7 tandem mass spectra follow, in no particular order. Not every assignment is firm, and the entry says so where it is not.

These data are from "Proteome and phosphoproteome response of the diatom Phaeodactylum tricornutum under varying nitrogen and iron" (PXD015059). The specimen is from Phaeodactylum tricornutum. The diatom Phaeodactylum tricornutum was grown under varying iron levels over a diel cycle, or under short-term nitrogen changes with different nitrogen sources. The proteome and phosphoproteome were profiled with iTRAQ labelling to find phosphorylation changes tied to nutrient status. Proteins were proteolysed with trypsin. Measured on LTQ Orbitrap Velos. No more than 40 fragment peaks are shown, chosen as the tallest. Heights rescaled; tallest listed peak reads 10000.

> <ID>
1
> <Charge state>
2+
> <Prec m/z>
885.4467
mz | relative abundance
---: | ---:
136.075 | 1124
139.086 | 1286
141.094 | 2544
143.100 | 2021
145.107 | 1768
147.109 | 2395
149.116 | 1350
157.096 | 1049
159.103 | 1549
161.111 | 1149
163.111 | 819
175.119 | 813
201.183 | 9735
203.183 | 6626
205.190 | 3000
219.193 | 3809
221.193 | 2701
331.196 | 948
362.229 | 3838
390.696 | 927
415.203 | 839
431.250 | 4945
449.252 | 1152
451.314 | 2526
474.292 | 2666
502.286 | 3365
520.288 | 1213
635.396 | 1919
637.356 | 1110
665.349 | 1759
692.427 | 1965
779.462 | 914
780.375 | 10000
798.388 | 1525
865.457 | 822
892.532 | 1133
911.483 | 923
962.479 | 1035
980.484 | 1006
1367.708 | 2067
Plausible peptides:
* [iTRAQ8plex]-GS[Phospho]AYDLSGPSK[iTRAQ8plex] | confident, 99%
Annotated peaks: y1 at 451.31, y3 at 635.40, y4 at 692.43, y5 at 779.46, y6 at 892.53, b1 at 362.23, b2-H3PO4 at 431.25, b3-H3PO4 at 502.29, b4-H3PO4 at 665.35, b5-H3PO4 at 780.38, b7-H3PO4 at 980.48, immonium Y at 136.08

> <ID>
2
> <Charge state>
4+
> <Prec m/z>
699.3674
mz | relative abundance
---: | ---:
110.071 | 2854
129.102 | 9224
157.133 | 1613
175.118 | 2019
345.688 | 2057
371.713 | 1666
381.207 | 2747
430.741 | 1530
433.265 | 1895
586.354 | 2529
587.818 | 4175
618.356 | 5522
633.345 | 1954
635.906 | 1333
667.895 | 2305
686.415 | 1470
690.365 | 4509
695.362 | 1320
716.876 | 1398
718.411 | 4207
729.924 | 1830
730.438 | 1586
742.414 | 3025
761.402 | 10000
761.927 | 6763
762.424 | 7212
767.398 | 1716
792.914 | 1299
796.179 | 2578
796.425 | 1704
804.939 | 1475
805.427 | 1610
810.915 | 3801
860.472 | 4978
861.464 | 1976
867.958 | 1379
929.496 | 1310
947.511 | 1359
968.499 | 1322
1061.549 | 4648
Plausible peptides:
* [iTRAQ8plex]-QAEGAVSNLSTVAS[Phospho]LM[Oxidation]DLK[iTRAQ8plex]R | confident, 99%
Annotated peaks: y1 at 175.12, y9++ at 716.88, y10++ at 767.40, y11++ at 810.92, b1 at 433.27, b3 at 633.35, b4 at 690.37, b5 at 761.40, b6 at 860.47, b7 at 947.51, b8 at 1061.55, y8-H3PO4++ at 618.36, y9-H3PO4++ at 667.90, y10-H3PO4++ at 718.41, y11-H3PO4++ at 761.93, b7-H2O at 929.50, y11-H3PO4++ isotope at 762.42

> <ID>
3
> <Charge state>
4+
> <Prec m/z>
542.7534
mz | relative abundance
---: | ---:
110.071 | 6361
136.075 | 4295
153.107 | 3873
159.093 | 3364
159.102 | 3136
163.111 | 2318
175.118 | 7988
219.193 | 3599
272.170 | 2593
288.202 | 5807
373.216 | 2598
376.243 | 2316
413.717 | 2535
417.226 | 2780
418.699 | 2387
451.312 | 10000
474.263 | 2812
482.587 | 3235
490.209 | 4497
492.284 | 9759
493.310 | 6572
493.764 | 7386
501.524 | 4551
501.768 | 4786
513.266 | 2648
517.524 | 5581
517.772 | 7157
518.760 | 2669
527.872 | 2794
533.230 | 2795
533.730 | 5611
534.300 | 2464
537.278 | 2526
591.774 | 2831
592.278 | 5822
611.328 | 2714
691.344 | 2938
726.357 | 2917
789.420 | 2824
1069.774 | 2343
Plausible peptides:
* [iTRAQ8plex]-AASS[Phospho]WVVNDQDHTTPR | possible, 60%
* [iTRAQ8plex]-AAS[Phospho]SWVVNDQDHTTPR | possible, 40%
Localization is not certain.
Annotated peaks (best match): y1 at 175.12, y2 at 272.17, y3 at 373.22, y4 at 474.26, y5 at 611.33, y6 at 726.36, y10++ at 591.77, b1 at 376.24, y7-H2O++ at 418.70, y9-H2O++ at 533.23, y9-NH3++ at 533.73, b5-H3PO4 at 789.42, immonium H at 110.07, immonium W at 159.09

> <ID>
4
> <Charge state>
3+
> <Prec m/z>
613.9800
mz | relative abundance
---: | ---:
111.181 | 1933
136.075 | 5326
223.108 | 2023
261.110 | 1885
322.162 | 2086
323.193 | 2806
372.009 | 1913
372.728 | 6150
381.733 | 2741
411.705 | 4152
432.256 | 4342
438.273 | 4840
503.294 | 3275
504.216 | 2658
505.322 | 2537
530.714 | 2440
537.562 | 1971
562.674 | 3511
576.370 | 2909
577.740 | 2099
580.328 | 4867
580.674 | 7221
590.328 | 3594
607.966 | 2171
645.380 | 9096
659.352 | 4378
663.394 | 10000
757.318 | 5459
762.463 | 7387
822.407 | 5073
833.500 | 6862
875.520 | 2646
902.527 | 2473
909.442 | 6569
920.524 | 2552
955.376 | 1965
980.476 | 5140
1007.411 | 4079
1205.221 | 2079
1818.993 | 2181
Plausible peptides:
* [iTRAQ8plex]-SLASVASYS[Phospho]SASVAR | probable, 85%
* [iTRAQ8plex]-SLASVASYSS[Phospho]ASVAR | unlikely, 5%
Localization is not certain.
Annotated peaks (best match): y4 at 432.26, y5 at 503.29, y6 at 590.33, y7 at 757.32, y9 at 1007.41, y9++ at 504.22, b2 at 505.32, b3 at 576.37, b4 at 663.39, b5 at 762.46, b6 at 833.50, b7 at 920.52, y7-H3PO4 at 659.35, y8-H3PO4 at 822.41, y8-H3PO4++ at 411.71, y9-H3PO4 at 909.44, y10-H3PO4 at 980.48, b4-H2O at 645.38, b7-H2O at 902.53, parent-H2O+++ at 607.97, immonium Y at 136.08

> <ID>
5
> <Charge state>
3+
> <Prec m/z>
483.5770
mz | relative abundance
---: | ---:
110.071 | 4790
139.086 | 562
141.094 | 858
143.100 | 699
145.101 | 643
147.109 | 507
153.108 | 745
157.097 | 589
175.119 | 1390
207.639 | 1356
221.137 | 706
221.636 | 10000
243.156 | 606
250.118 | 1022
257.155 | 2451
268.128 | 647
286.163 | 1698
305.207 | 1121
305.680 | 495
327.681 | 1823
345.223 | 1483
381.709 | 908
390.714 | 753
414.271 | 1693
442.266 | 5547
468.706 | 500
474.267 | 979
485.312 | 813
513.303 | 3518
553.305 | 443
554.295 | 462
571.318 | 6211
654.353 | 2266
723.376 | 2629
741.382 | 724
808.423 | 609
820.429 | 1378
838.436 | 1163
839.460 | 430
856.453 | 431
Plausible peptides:
* [iTRAQ8plex]-HAPST[Phospho]PEGLR | confident, 98%
Annotated peaks: y1 at 175.12, y3 at 345.22, y4 at 474.27, y5 at 571.32, y5++ at 286.16, y8++ at 468.71, b1 at 442.27, b1++ at 221.64, b2 at 513.30, b2++ at 257.16, b3++ at 305.68, y5-H2O at 553.31, y5-NH3 at 554.30, y6-H3PO4 at 654.35, y6-H3PO4++ at 327.68, y7-H3PO4 at 741.38, y8-H3PO4 at 838.44, b5-H3PO4++ at 390.71, a1 at 414.27, a2 at 485.31, immonium H at 110.07, cleaved tag at 305.21

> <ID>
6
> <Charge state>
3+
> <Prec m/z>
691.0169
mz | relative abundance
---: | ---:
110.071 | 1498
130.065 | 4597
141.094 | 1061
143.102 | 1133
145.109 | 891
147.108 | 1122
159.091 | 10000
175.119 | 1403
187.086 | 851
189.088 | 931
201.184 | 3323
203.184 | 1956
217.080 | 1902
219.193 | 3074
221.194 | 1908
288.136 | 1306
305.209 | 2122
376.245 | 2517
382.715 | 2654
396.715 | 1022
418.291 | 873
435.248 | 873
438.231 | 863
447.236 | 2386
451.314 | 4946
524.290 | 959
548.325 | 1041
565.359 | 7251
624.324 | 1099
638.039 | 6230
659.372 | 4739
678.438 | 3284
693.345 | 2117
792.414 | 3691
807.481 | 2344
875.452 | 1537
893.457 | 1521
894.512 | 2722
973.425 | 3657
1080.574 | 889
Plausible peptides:
* [iTRAQ8plex]-ATM[Oxidation]S[Phospho]VTWSELNK[iTRAQ8plex] | confident, 98%
Annotated peaks: y1 at 451.31, y2 at 565.36, y3 at 678.44, y4 at 807.48, y5 at 894.51, b1 at 376.25, b3 at 624.32, y2-NH3 at 548.33, b4-H3PO4 at 693.35, b5-H3PO4 at 792.41, b6-H3PO4 at 893.46, b6-H2O at 973.43, int SE at 217.08, immonium W at 159.09, cleaved tag at 305.21

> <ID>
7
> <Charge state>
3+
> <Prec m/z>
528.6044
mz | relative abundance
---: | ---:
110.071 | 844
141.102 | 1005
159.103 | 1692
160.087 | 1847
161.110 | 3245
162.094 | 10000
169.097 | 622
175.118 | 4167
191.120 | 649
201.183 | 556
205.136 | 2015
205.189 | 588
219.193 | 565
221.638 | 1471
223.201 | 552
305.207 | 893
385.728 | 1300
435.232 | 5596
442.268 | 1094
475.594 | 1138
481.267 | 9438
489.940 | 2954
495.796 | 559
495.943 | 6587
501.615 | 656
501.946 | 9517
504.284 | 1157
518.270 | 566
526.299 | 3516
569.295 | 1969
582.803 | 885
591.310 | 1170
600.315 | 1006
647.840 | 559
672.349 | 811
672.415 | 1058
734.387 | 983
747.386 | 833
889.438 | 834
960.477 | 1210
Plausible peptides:
* [iTRAQ8plex]-HATRPTT[Phospho]PYR | probable, 90%
Annotated peaks: y1 at 175.12, y3 at 435.23, b1 at 442.27, b1++ at 221.64, b4++ at 385.73, y4-H3PO4 at 518.27, b7-H3PO4++ at 526.30, parent-H3PO4+++ at 495.94, immonium H at 110.07